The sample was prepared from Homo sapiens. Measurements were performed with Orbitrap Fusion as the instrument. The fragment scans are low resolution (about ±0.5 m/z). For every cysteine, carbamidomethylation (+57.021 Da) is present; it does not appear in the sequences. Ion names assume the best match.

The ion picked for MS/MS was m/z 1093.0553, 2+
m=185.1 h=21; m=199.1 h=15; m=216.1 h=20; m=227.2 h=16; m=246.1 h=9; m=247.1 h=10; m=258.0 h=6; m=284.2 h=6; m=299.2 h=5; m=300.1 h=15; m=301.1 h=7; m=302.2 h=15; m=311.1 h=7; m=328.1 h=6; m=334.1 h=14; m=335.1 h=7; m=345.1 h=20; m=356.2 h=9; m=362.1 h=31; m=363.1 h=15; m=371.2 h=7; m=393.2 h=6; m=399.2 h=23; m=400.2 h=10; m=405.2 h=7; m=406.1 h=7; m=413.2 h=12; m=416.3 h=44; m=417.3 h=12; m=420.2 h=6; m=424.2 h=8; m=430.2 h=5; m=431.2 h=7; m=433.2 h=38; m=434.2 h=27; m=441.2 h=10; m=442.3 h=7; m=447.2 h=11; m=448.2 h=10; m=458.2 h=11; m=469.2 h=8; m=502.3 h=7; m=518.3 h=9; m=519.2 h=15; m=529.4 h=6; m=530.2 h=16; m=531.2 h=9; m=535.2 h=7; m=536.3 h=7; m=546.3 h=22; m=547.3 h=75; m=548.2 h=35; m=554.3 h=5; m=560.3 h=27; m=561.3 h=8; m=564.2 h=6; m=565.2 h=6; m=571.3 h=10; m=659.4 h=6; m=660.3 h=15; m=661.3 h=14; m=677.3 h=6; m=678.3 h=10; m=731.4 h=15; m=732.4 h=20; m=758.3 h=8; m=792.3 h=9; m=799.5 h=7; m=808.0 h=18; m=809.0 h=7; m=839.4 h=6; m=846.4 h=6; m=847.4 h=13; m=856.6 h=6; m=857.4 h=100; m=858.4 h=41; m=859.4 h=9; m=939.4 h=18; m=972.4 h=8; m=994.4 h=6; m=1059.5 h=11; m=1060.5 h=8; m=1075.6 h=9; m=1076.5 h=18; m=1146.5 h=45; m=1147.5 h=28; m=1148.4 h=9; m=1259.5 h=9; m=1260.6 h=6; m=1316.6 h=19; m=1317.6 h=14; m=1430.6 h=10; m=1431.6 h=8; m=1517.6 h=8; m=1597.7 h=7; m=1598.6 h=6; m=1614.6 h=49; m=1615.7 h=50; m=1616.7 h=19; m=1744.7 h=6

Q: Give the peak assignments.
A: 185.1 [y1] | 300.1 [y2] | 413.2 [y3] | 560.3 [y4] | 659.4 [y5] | 857.4 [y7] | 972.4 [y8] | 1059.5 [y9] | 1146.5 [y10] | 1259.5 [y11] | 1316.6 [y12] | 1430.6 [y13] | 1517.6 [y14] | 1614.6 [y15] | 808.0 [y15^2+] | 227.2 [b2] | 571.3 [b5] | 839.4 [y7-H2O] | 424.2 [b4-H2O] | 554.3 [b5-NH3] | 199.1 [a2] | 561.3 [y4 M+1] | 858.4 [y7 M+1] | 1060.5 [y9 M+1] | 1147.5 [y10 M+1] | 1260.6 [y11 M+1] | 1317.6 [y12 M+1] | 1431.6 [y13 M+1] | 1615.7 [y15 M+1]

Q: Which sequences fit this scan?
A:
1. LLSQEPSNGISSDPTVFLDR[Label:13C(6)15N(4)]	firm

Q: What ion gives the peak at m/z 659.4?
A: For m/z 659.4, the assignment is y5: the last 5 residues (VFLDR), charge 1+.

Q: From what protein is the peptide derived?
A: Transportin-3 (TNPO3, Q9Y5L0), residues 595 to 614.

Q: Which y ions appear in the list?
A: y1, y2, y3, y4, y5, y7, y8, y9, y10, y11, y12, y13, y14 and y15.